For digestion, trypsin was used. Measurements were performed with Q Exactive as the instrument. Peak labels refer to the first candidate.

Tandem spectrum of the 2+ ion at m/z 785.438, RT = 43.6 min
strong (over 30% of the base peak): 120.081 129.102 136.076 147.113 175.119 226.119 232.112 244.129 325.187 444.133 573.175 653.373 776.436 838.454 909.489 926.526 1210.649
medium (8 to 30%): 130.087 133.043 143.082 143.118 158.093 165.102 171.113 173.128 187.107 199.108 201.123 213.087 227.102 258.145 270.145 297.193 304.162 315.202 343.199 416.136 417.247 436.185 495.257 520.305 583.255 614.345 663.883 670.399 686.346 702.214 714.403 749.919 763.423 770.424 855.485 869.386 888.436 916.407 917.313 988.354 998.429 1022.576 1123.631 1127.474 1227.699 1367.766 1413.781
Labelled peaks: 143.082: b2 | 158.093: y1-NH3 | 173.128: internal TV-CO | 175.119: y1 | 187.107: internal VS | 201.123: internal TV | 226.119: b3-H2O | 244.129: b3 | 304.162: y2 | 315.202: a4 | 325.187: b4-H2O | 343.199: b4 | 520.305: y9^2 | 614.345: y11^2 | 653.373: y5-NH3 | 663.883: y12^2 | 670.399: y5 | 714.403: y13^2 | 749.919: y14^2 | 776.436: parent-H2O^2 | 838.454: y7-NH3 | 855.485: y7 | 909.489: y8-NH3 | 926.526: y8 | 1022.576: y9-NH3 | 1123.631: y10-NH3 | 1210.649: y11-NH3
Assignment: AATVSTLAGQPLRER - confident, 99%
Modifications: none
Calculated mass: 1568.8635 Da
Matched intensity: 48%
Measured neutral mass: 1568.861 Da